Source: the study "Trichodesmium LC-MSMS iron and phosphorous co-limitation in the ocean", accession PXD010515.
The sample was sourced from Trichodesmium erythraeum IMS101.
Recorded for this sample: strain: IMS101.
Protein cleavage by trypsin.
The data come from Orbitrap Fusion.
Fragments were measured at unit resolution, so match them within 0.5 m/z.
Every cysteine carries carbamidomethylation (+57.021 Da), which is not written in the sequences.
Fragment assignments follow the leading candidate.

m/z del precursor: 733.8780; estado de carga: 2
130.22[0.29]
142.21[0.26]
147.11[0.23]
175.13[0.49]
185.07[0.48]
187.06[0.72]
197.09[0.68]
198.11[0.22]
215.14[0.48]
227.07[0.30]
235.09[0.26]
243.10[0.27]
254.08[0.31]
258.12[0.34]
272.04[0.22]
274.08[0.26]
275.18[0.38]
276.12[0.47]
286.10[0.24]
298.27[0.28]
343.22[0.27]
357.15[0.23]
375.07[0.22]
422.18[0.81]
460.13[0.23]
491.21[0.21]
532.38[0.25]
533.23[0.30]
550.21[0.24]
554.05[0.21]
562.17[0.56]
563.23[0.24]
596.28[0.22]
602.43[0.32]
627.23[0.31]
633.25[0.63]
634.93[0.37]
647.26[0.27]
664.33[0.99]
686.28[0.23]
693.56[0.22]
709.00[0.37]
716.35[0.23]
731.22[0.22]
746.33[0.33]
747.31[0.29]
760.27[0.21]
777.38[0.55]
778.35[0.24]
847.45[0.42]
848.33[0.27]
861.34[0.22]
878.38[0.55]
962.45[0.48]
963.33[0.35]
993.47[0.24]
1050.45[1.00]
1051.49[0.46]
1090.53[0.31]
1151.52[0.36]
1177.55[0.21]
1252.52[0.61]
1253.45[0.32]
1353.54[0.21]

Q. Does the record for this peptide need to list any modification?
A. No reportable modification.

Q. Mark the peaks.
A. 147.11 [y1]; 275.18 [y2]; 422.18 [y3]; 550.21 [y4]; 664.33 [y5]; 777.38 [y6]; 878.38 [y7]; 993.47 [y8]; 1050.45 [y9]; 1151.52 [y10]; 1252.52 [y11]; 627.23 [y11 2+]; 1353.54 [y12]; 215.14 [b2]; 647.26 [y5-NH3]; 760.27 [y6-NH3]; 861.34 [y7-NH3]; 197.09 [b2-H2O]; 298.27 [b3-H2O]; 187.06 [a2]; 778.35 [y6 isotope]; 1051.49 [y9 isotope]; 1253.45 [y11 isotope]

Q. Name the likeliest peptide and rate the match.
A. ITTTGDTLNQFQK (high, 99%)

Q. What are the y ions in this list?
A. y1, y2, y3, y4, y5, y6, y7, y8, y9, y10, y11 and y12.

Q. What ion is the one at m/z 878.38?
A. The signal at m/z 878.38 is annotated y7: the last 7 residues (TLNQFQK), charge 1+.

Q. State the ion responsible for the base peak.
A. m/z 1050.45 = y9; the last 9 residues (GDTLNQFQK), charge 1+.

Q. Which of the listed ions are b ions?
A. b2.